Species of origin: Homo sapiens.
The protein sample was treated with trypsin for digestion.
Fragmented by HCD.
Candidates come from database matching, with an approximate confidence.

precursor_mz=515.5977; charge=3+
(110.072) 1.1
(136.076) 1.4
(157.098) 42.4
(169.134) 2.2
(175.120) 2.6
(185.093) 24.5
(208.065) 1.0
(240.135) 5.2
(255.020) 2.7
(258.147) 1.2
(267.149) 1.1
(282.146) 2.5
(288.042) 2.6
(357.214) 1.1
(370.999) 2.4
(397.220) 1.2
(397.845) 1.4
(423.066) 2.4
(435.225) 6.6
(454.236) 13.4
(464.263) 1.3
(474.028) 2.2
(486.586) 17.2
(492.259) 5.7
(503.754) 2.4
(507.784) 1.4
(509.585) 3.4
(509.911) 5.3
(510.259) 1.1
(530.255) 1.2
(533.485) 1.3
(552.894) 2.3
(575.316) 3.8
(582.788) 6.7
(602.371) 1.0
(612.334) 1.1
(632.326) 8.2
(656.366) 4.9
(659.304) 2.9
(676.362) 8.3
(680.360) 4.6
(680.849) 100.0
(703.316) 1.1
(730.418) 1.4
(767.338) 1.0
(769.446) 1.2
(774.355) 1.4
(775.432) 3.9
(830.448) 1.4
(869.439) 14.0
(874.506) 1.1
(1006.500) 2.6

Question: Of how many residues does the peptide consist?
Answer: 14 residues in total.

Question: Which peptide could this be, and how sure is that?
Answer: SPPVSAHPLEQ(deam)PER, near certain

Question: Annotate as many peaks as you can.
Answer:
- 110.072: imm H
- 157.098: a2
- 175.120: y1
- 185.093: b2
- 240.135: internal VSA-H2O
- 258.147: internal VSA
- 282.146: b3
- 435.225: y7++
- 454.236: y12+++
- 486.586: y13+++
- 492.259: internal PVSAH
- 503.754: y8++
- 530.255: y4
- 582.788: y10++
- 632.326: y11++
- 659.304: y5
- 680.849: y12++
- 869.439: y7
- 1006.500: y8